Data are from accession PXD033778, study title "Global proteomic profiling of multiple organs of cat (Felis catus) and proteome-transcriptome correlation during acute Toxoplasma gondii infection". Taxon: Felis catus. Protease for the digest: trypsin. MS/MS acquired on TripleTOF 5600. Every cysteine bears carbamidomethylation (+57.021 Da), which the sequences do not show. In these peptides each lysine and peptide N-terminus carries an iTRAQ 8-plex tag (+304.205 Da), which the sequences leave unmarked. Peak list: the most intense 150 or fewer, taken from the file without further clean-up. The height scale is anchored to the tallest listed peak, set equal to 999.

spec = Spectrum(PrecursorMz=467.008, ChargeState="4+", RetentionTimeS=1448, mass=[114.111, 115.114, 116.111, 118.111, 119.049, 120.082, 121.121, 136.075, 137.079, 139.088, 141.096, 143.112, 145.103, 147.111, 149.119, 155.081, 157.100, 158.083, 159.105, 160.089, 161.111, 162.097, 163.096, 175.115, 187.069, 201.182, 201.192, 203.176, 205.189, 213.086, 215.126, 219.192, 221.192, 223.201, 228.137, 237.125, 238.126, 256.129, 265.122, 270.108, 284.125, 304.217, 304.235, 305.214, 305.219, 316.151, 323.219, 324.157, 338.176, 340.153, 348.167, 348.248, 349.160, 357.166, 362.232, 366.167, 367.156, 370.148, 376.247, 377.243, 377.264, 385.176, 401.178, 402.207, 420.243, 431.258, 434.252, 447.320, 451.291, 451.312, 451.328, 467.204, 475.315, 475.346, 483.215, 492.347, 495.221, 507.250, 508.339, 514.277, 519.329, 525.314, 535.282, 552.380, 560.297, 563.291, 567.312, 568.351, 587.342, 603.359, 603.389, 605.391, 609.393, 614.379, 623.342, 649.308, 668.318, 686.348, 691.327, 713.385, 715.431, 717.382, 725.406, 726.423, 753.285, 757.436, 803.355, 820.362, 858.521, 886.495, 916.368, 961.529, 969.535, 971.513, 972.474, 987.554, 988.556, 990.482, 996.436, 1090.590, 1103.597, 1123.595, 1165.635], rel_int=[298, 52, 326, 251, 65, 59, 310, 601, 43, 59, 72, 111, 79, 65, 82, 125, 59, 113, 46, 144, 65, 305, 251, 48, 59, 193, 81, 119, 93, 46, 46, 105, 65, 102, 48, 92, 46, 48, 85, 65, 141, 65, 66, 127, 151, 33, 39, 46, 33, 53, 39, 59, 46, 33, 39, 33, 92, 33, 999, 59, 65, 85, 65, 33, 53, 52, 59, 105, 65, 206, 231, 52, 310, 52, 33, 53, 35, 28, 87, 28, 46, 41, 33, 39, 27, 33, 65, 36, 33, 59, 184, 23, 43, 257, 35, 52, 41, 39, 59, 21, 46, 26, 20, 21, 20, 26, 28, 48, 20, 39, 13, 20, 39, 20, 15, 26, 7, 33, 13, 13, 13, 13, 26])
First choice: AVQPGETYTYK
Match confidence: high, 99%
Other contenders: -
Modified residues: only the fixed ones | Formula: C71[13C]14H133N19[15N]2O25 | Theoretical neutral mass: 1864.0192 Da | Share of listed intensity explained: 41% | Bonds covered: 8 of 10 | Taxon: Felis catus | Measured neutral mass: 1864.003 Da
Fragment assignments: 451.312 y1, 614.379 y2, 715.431 y3, 376.247 b1, 475.315 b2, 757.436 b5, 886.495 b6, 987.554 b7, 961.529 y5-H2O, 969.535 b7-H2O, 348.248 a1, 447.320 a2, 284.125 internal-PGE, 136.075 imm(Y), 305.214 intact tag, 114.111 reporter, 115.114 reporter, 116.111 reporter, 118.111 reporter, 121.121 reporter, 137.079 imm(Y) isotope, 988.556 b7 isotope